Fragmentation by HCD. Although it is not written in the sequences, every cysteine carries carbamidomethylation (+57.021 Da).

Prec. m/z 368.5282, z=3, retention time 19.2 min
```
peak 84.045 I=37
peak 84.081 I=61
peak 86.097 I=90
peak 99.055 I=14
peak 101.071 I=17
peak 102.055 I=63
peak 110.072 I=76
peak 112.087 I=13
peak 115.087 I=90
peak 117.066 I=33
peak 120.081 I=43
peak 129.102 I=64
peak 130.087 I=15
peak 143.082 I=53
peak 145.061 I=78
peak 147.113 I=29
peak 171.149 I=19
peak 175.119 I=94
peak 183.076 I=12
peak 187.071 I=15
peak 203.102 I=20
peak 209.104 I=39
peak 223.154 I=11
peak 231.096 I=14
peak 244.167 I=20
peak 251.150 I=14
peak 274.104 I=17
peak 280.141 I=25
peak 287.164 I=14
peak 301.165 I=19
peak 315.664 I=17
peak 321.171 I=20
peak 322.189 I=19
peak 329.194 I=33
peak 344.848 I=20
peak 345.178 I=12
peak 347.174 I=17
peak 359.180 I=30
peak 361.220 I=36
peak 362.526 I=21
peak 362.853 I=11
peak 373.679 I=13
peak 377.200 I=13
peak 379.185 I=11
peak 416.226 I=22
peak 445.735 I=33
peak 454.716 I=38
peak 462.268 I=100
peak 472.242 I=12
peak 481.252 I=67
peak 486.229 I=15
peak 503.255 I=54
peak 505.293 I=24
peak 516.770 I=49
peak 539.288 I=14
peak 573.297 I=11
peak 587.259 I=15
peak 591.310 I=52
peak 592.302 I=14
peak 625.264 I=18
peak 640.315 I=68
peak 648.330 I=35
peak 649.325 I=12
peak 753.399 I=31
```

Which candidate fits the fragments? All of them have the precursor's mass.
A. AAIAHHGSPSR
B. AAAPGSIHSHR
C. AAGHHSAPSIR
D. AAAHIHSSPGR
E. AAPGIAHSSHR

Option D: AAAHIHSSPGR. Match counts for b and y ions: 7 for A, 5 for B, 4 for C, 12 for D and 4 for E.

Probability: 0.99
Fragment matches:
- 86.097: imm. L/I
- 110.072: imm. H
- 112.087: imm. R-NH3
- 115.087: a2
- 143.082: b2
- 175.119: y1
- 209.104: AH internal
- 223.154: HI-CO internal
- 251.150: HI internal
- 280.141: AAH internal
- 301.165: b6^2
- 321.171: y9^3
- 322.189: AHI internal
- 329.194: y3
- 344.848: y10^3
- 362.526: prec-H2O^3
- 362.853: prec-NH3^3
- 377.200: y7^2
- 416.226: y4
- 445.735: y8^2
- 472.242: y9-H2O^2
- 481.252: y9^2
- 486.229: y5-NH3
- 503.255: y5
- 516.770: y10^2
- 640.315: y6
- 753.399: y7